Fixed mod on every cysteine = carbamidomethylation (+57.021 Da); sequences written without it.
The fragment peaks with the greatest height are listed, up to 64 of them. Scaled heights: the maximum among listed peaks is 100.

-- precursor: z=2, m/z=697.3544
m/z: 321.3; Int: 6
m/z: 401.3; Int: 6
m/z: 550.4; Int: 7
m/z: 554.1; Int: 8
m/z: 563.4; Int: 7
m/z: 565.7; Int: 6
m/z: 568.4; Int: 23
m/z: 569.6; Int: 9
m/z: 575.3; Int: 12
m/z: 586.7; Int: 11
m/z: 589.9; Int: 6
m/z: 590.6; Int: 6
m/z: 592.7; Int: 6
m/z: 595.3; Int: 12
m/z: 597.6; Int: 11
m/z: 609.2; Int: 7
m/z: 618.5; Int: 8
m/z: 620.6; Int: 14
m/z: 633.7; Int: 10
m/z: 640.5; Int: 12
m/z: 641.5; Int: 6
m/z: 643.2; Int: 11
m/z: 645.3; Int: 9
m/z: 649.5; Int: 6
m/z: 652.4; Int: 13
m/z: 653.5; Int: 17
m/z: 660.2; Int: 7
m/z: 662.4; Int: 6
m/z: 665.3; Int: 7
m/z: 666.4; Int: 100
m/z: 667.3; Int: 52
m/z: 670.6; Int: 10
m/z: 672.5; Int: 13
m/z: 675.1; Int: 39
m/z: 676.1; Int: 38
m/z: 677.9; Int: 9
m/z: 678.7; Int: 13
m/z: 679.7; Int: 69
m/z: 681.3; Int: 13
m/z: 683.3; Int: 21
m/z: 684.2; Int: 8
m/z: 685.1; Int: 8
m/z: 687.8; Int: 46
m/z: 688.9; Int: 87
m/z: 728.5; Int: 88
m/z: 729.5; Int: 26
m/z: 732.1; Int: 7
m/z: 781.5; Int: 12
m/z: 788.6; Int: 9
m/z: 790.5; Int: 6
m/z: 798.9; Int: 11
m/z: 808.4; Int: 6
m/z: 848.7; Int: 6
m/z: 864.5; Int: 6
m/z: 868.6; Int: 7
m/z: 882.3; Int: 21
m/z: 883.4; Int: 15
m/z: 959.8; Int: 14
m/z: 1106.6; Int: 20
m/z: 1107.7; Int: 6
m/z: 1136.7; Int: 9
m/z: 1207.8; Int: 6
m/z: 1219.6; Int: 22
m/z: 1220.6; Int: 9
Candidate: AVANRTDACFIR
Posterior probability: 99%
Next best: none close
Theoretical neutral mass: 1392.6932 Da | Intensity explained: 33% | Species: Mus musculus | Order taken from the database: A1-T6, C9-F10
Annotated peaks:
595.3: y4
649.5: y5-NH3
666.4: y5
667.3: y5 13C
728.5: b7
729.5: b7 13C
781.5: y6
864.5: y7-H2O
1106.6: b10
1107.7: b10 13C
1219.6: b11
1220.6: b11 13C

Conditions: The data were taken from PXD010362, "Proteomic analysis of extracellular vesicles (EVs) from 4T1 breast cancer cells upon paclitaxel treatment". Sample source (organism): Mus musculus. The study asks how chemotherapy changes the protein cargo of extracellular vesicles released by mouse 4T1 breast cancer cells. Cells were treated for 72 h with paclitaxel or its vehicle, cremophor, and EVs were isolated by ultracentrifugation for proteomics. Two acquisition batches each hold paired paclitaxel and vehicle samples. The sample: strain: 4T1; material: extracellular vesicles; treatment: paclitaxel; time: 72 h; medium: EV-depleted medium with 5% FBS. Which instrument? LTQ Orbitrap Elite. Fragments were measured at unit resolution, so match them within 0.5 m/z.